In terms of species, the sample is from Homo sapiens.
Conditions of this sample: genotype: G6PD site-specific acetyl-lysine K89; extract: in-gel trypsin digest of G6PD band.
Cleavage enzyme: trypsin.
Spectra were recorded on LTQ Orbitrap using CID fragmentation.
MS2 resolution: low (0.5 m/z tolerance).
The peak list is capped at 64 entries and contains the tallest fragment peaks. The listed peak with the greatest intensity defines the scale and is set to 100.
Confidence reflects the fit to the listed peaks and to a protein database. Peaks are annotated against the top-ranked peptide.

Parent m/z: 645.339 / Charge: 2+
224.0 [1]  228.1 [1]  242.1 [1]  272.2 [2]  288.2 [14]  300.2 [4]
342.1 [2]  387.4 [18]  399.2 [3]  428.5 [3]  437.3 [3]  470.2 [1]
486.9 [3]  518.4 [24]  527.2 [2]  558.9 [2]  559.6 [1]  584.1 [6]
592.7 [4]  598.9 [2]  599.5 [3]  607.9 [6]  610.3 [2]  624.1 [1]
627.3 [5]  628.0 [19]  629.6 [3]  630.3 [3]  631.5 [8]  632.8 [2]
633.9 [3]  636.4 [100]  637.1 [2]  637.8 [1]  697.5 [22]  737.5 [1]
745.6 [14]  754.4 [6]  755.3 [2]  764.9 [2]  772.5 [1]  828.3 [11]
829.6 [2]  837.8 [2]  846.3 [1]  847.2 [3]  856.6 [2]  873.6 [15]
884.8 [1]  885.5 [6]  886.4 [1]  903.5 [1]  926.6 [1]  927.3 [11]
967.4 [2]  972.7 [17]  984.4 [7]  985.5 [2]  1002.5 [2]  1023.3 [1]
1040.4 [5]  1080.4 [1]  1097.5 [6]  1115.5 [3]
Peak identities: y2 +LR at 288.2; y3 +V at 387.4; y4 +M at 518.4; y5 +L at 631.5; y6 +N at 745.6; y7 +Q at 873.6; y7^2 at 437.3; y8 +V at 972.7; y8^2 at 486.9; b6 at 772.5; b7 +M at 903.5; b9 +VL at 1115.5; b2-18 at 300.2; b3-18 at 399.2; b6-18 at 754.4; b7-18 at 885.5; b8-18 at 984.4; p-18^2 at 636.4; b6-18 isotope at 755.3
Top hit: E(+57.02)MVQNLMVLR
Probability correct: 45%
Could also be: EM(+57.02)VQNLMVLR - 25%; something else - 30%
Same sequence; the site is what is uncertain.
Neutral mass: 1288.663 Da